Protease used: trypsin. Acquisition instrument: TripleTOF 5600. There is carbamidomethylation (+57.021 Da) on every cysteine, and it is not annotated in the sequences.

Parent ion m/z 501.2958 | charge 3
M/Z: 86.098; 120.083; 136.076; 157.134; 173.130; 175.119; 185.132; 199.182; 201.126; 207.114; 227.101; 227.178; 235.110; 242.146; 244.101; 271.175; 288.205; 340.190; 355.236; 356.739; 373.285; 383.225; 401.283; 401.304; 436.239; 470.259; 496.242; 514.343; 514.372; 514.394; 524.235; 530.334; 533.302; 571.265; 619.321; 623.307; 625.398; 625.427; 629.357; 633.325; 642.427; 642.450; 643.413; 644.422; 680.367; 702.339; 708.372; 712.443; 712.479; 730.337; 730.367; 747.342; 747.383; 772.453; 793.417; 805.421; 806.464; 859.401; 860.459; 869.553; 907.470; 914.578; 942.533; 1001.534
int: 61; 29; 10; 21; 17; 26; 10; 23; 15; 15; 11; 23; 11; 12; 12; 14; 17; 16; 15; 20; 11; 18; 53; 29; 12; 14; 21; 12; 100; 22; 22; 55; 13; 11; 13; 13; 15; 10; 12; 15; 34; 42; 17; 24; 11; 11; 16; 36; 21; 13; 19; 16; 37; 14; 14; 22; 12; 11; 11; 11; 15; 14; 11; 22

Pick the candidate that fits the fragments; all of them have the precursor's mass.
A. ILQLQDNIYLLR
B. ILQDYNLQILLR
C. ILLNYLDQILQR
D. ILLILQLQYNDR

B

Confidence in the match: secure, 99%
Ions assigned: 86.098 immonium L/I; 136.076 immonium Y; 175.119 y(1)+; 199.182 a(2)+; 227.178 b(2)+; 271.175 y(2)-NH3+; 288.205 y(2)+; 355.236 b(3)+; 401.283 y(3)+; 470.259 b(4)+; 514.372 y(4)+; 625.398 y(5)-NH3+; 629.357 y(10)-H2O++; 633.325 b(5)+; 642.427 y(5)+; 730.337 b(6)-NH3+; 860.459 b(7)+; 869.553 y(7)+